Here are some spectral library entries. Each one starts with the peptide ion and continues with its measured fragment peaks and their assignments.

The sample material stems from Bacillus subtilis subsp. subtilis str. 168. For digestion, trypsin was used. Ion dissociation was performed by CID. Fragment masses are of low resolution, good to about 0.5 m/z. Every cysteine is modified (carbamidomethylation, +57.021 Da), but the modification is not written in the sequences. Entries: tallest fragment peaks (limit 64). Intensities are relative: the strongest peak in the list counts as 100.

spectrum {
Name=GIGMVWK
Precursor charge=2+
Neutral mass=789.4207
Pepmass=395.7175
120.10: 1%
143.08: 19% <a2>
147.14: 1%
166.08: 3%
167.06: 3%
171.15: 15% <b2>
183.19: 1%
187.22: 3%
215.24: 2%
228.22: 1%
229.12: 5%
230.10: 7%
233.26: 1%
248.15: 1%
249.17: 1%
281.24: 1%
282.18: 3%
283.25: 1%
285.28: 5%
293.78: 1%
294.81: 2%
299.35: 2%
302.58: 2%
310.45: 1%
316.47: 1%
317.25: 2%
330.24: 2%
331.29: 1%
333.25: 2% <y2>
335.71: 3%
336.41: 1%
339.35: 1%
344.75: 5%
347.38: 2%
349.56: 3%
350.32: 2%
359.22: 3% <b4>
367.21: 3%
372.58: 2%
377.23: 9%
378.23: 4%
385.99: 6%
386.83: 17% <precursor-H2O²⁺>
389.98: 1%
430.43: 1%
432.28: 5% <y3>
458.42: 2% <b5>
462.75: 4%
471.01: 1%
485.03: 27%
485.92: 4%
487.35: 6%
494.03: 9%
527.71: 1%
536.52: 6%
543.63: 5%
544.44: 1%
563.33: 2% <y4>
588.44: 4%
589.54: 1%
597.41: 2%
620.38: 100% <y5>
621.30: 1% <y5 M+1>
644.41: 2% <b6>
}
Match confidence: confident

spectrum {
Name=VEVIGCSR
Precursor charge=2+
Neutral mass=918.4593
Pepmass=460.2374
201.09: 20% <a2>
229.08: 53% <b2>
230.04: 5%
244.11: 6%
246.11: 4%
247.11: 12%
272.20: 4%
312.23: 7%
328.15: 40% <b3>
329.23: 7%
342.14: 4%
346.23: 11% <y6²⁺>
368.78: 4%
371.26: 7%
373.26: 4%
400.16: 6%
401.04: 4%
402.01: 4%
403.09: 5%
410.47: 5%
413.33: 17% <a4>
414.18: 4%
416.15: 8%
417.16: 13%
422.05: 10%
422.99: 4%
424.14: 6%
425.22: 5%
428.85: 6%
429.63: 9%
430.82: 5%
432.15: 4%
436.94: 7%
437.97: 6%
438.93: 4%
439.87: 4%
441.39: 53% <b4>
442.30: 42%
443.23: 10%
444.50: 6%
445.43: 11%
447.43: 10%
448.96: 15%
450.53: 39%
451.48: 31%
479.22: 77% <y4>
480.29: 11%
519.41: 4%
562.39: 18%
581.29: 16%
582.46: 7%
589.39: 5%
590.84: 19%
592.33: 70% <y5>
593.32: 13% <y5 M+1>
623.33: 14%
646.37: 18%
647.39: 7%
673.48: 4%
689.40: 8%
690.49: 6%
691.41: 100% <y6>
692.38: 25% <y6 M+1>
736.45: 8%
}
Match confidence: confident

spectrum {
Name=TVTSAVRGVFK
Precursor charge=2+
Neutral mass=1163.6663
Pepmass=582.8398
173.10: 9%
201.21: 7% <b2>
237.05: 7%
276.25: 5% <y2-H2O>
294.20: 5% <y2>
360.21: 7%
361.33: 5%
399.37: 5%
432.50: 6%
433.37: 6% <y4-NH3>
450.43: 7% <y4>
451.32: 11%
460.92: 5%
464.35: 6%
473.44: 26%
474.37: 10%
477.32: 7%
482.56: 100%
483.28: 24%
500.96: 6%
507.41: 8%
508.41: 7%
509.68: 5%
523.06: 5%
525.13: 7%
530.32: 5%
532.44: 10% <y10²⁺>
537.70: 5%
538.85: 11%
561.07: 15%
561.96: 5%
563.62: 6%
564.49: 32%
565.43: 18%
570.71: 14%
571.49: 9%
573.08: 34%
574.11: 83% <precursor-H2O²⁺>
574.96: 9%
606.56: 5% <y5>
656.42: 5%
705.60: 12% <y6>
715.58: 8% <b7>
734.71: 17%
735.80: 6%
748.32: 5%
772.63: 5% <b8>
776.64: 10% <y7>
800.31: 8%
803.50: 7%
807.58: 14%
808.63: 8%
835.23: 24%
836.44: 10%
863.72: 17% <y8>
871.59: 25% <b9>
872.72: 8% <b9 M+1>
946.51: 7%
947.59: 10% <y9-NH3>
963.55: 17%
964.62: 49% <y9>
965.63: 21% <y9 M+1>
1018.73: 15% <b10>
1019.67: 7% <b10 M+1>
}
Match confidence: confident

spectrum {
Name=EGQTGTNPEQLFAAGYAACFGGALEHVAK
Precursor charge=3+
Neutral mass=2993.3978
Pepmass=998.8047
538.34: 3%
539.26: 2%
556.36: 3%
595.16: 3%
634.41: 2%
635.41: 4%
652.42: 6%
653.41: 4%
670.51: 2%
688.41: 2% <b7>
696.59: 3% <y6>
735.41: 3%
751.66: 3%
776.30: 4%
811.78: 3%
816.01: 3%
816.62: 5%
824.63: 2%
833.43: 9%
834.50: 11%
847.18: 4% <y17²⁺>
854.57: 3%
881.59: 3% <y9>
882.61: 3%
888.58: 5%
894.92: 6%
920.82: 10% <y18²⁺>
921.57: 2%
925.65: 2%
931.32: 3%
937.32: 3%
969.84: 2%
972.66: 5%
975.39: 4%
976.91: 3%
977.79: 7%
981.37: 28%
982.22: 9%
987.30: 26%
1028.63: 2% <y10>
1041.85: 4%
1105.92: 2%
1145.46: 3%
1154.50: 100% <y22²⁺>
1155.31: 40%
1188.75: 5% <y11>
1189.85: 3% <y11 M+1>
1202.87: 4%
1211.53: 32% <y23²⁺>
1212.40: 14%
1259.70: 4% <y12>
1262.08: 21% <y24²⁺ or b25-H2O²⁺>
1262.83: 6%
1281.79: 5%
1282.51: 2%
1290.61: 25% <y25²⁺>
1291.32: 14%
1292.15: 2%
1330.90: 3%
1332.06: 3%
1332.89: 3%
1341.03: 20% <y26²⁺>
1341.91: 11%
1550.85: 2% <y15>
}
Match confidence: confident

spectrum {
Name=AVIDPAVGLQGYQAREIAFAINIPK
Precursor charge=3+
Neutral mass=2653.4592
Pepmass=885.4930
399.18: 4% <b4>
553.41: 4%
567.46: 3%
641.24: 4%
666.43: 9% <b7>
672.06: 3% <y12²⁺>
723.51: 5% <b8>
736.13: 6% <y13²⁺>
753.11: 73% <y21³⁺>
754.59: 4%
791.41: 17% <y22³⁺>
802.55: 3% <y7>
804.48: 3%
817.75: 3%
821.55: 4%
823.25: 4%
828.87: 10% <y23³⁺>
829.62: 3%
835.39: 4%
836.46: 3%
841.88: 3%
846.15: 13% <y15²⁺>
847.52: 4%
849.32: 4%
858.91: 24%
867.60: 5%
868.47: 3%
869.50: 3%
873.69: 8% <y8>
874.62: 3% <y8 M+1>
875.96: 3%
876.60: 4%
901.75: 4%
910.38: 10% <y16²⁺>
911.21: 4%
932.95: 3%
966.74: 14% <y17²⁺>
977.09: 4%
983.85: 4%
984.64: 4%
986.00: 3%
995.38: 80% <y18²⁺>
996.11: 14%
999.90: 3%
1015.63: 3%
1026.69: 5%
1032.15: 4%
1036.69: 3%
1044.60: 9% <y19²⁺>
1045.27: 13%
1060.48: 20%
1061.57: 3%
1080.43: 8%
1090.01: 3%
1098.22: 6%
1128.94: 100% <y21²⁺>
1129.77: 28%
1142.60: 3%
1186.46: 51% <y22²⁺>
1187.27: 14%
1189.44: 3%
1206.62: 6%
1243.10: 31% <y23²⁺>
1243.86: 6%
}
Match confidence: confident

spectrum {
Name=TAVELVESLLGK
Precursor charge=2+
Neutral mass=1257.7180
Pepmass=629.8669
204.13: 14% <y2>
227.13: 6%
229.18: 8%
272.14: 13% <b3>
317.21: 16% <y3>
342.12: 5%
401.30: 15% <b4>
430.28: 17% <y4>
441.37: 4%
469.37: 4%
486.29: 6% <a5>
496.38: 13% <b5-H2O>
497.56: 6% <b5-H2O M+1>
498.35: 5%
499.40: 6% <y5-H2O>
512.45: 4%
514.30: 43% <b5>
515.38: 7% <b5 M+1>
517.36: 34% <y5>
535.07: 5%
543.82: 36% <y10²⁺>
544.45: 7%
549.31: 8%
559.93: 21%
560.71: 4%
594.59: 8%
595.37: 13% <b6-H2O>
609.81: 4%
612.05: 56%
612.90: 6%
613.51: 37% <b6>
614.45: 5% <b6 M+1>
620.31: 7%
621.03: 9% <precursor-H2O²⁺>
646.53: 65% <y6>
647.46: 10% <y6 M+1>
662.88: 20%
663.64: 6%
676.50: 5%
700.70: 9%
714.61: 4%
724.55: 8% <b7-H2O>
732.55: 4%
742.48: 20% <b7>
745.49: 100% <y7>
746.60: 27% <y7 M+1>
790.53: 5%
811.60: 5%
825.31: 7%
826.10: 5%
829.62: 11%
858.61: 65% <y8>
859.65: 16% <y8 M+1>
920.83: 4%
924.62: 12% <b9-H2O>
942.47: 13% <b9>
987.64: 71% <y9>
988.75: 13% <y9 M+1>
1037.74: 8%
1055.59: 44% <b10>
1056.68: 16% <b10 M+1>
1086.76: 44% <y10>
1087.75: 9% <y10 M+1>
1112.71: 4% <b11>
}
Match confidence: confident